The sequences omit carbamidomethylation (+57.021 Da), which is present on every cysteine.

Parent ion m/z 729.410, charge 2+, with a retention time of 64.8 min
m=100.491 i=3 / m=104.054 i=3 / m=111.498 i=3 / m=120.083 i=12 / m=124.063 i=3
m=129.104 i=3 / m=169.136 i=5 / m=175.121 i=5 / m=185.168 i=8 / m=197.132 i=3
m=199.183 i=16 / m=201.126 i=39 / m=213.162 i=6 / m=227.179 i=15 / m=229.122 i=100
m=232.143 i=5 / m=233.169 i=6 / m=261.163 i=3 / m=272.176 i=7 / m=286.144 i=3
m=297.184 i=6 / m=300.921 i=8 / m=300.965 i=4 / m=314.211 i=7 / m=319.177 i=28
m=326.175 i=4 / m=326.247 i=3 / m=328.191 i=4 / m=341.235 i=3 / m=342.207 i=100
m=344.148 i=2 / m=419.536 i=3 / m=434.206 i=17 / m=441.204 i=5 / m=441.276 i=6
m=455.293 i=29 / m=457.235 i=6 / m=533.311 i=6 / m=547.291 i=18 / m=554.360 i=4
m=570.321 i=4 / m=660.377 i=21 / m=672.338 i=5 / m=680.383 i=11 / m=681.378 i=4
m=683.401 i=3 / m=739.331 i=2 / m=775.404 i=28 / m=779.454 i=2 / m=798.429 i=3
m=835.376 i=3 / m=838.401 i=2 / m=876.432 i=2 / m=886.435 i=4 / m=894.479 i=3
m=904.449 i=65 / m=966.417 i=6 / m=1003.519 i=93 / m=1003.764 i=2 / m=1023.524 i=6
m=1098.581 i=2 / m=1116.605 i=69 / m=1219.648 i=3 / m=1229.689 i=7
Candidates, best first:
- DLIIVEDIIDSGR - 98%
Modified residues: none
Elemental formula: C63H108N16O23
Explained intensity: 81%
Observed mass: 1456.805 Da
Identified fragments:
175.121 → y1
232.143 → y2
319.177 → y3
434.206 → y4
547.291 → y5
660.377 → y6
775.404 → y7
904.449 → y8
1003.519 → y9
1116.605 → y10
1229.689 → y11
229.122 → b2
342.207 → b3
455.293 → b4
554.360 → b5
683.401 → b6
798.429 → b7
886.435 → y8-H2O
201.126 → a2
314.211 → a3
185.168 → internal IV-CO
199.183 → internal LI-CO
213.162 → internal IV
227.179 → internal LI
326.247 → internal IIV
344.148 → internal VED
457.235 → internal IVED

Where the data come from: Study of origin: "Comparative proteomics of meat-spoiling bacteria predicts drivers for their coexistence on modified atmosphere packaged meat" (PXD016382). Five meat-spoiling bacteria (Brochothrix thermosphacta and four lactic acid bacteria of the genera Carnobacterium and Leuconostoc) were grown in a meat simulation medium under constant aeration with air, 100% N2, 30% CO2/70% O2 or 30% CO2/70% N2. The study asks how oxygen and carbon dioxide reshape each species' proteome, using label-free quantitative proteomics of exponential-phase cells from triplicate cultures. Conditions of this sample: material: bacterial cells; medium: meat simulation medium; time: exponential growth phase. Cleaved with trypsin. Instrument: Q Exactive HF-X; fragmentation: HCD.